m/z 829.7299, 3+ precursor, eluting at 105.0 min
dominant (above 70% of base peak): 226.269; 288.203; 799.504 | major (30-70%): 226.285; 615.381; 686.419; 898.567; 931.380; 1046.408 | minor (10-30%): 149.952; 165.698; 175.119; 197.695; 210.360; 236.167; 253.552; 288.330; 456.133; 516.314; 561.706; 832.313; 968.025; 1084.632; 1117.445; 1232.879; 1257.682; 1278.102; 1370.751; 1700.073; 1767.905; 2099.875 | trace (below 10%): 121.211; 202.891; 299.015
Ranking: {"APAGM(ox)SADDVDANGDGEVLAVLDLR": 0.99}
Mods: oxidation on M5
Chemical formula: C102H167N29O41S
Monoisotopic mass: 2486.1595 Da
Precursor mass error: +3.4 ppm
Share of listed intensity explained: 57%
Backbone bonds with an ion: 12 of 24
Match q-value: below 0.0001
What each peak is: y1 175.12, y2 288.20, y4 516.31, y5 615.38, y6 686.42, y7 799.50, b9 832.31, y8 898.57, b10 931.38, b11 1046.41, y10 1084.63, b12 1117.45

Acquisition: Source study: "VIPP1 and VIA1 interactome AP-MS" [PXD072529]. Species in the dataset: Synechocystis sp. PCC 6803 and Chlamydomonas reinhardtii. Conditions of this sample: extract: co-immunoprecipitation eluate, in-gel trypsin digest. The proteins were cleaved with trypsin. Fragmentation method: HCD.